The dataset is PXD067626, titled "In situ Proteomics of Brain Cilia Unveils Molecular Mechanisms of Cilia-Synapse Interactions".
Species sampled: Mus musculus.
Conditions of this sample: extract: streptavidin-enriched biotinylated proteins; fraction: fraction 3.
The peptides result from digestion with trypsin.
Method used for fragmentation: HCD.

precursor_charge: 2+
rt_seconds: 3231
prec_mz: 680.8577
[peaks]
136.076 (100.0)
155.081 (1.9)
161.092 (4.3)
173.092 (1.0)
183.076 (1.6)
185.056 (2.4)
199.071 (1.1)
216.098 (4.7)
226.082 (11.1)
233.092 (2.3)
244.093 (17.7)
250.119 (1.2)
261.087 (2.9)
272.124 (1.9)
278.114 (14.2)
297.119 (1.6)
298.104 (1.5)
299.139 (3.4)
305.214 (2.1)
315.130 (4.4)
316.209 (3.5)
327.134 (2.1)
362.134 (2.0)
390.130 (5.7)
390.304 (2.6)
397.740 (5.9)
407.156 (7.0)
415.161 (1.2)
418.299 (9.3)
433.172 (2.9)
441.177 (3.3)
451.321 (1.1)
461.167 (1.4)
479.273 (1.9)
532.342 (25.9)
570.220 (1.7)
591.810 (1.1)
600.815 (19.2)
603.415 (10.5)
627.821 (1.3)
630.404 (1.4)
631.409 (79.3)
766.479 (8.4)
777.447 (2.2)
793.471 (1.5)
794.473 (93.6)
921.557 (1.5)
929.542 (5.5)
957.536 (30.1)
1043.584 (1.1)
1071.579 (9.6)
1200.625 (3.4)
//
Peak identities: 161.092 [y2]; 418.299 [b1]; 532.342 [b2]; 631.409 [b3]; 794.473 [b4]; 957.536 [b5]; 1071.579 [b6]; 1200.625 [b7]; 272.124 [y3-H2O]; 777.447 [b4-NH3]; 390.304 [a1]; 603.415 [a3]; 766.479 [a4]; 929.542 [a5]; 1043.584 [a6]; 216.098 [int. NE-CO]; 226.082 [int. NE-H2O]; 244.093 [int. NE]; 250.119 [int. YN-CO]; 278.114 [int. YN]; 297.119 [int. NEA-H2O]; 299.139 [int. YY-CO]; 315.130 [int. NEA]; 327.134 [int. YY]; 407.156 [int. YNE]; 441.177 [int. YYN]; 570.220 [int. YYNE]; 136.076 [Imm-Y]; 305.214 [cleaved tag]
Suggested sequence: (tmtpro)-INVYYNEAA
Estimated confidence: 99%
Not ruled out: n/a
Modifications: a TMTpro tag on the N-terminus
Formula: C56[13C]7H94N12[15N]2O19
Calculated mass: 1359.6995 Da
Backbone bonds with an ion: 7 of 8
From protein: Tubulin beta-2A chain (Tubb2a, Q7TMM9)
Protein positions: 47-55
Taxon: Mus musculus
Precursor neutral mass: 1359.701 Da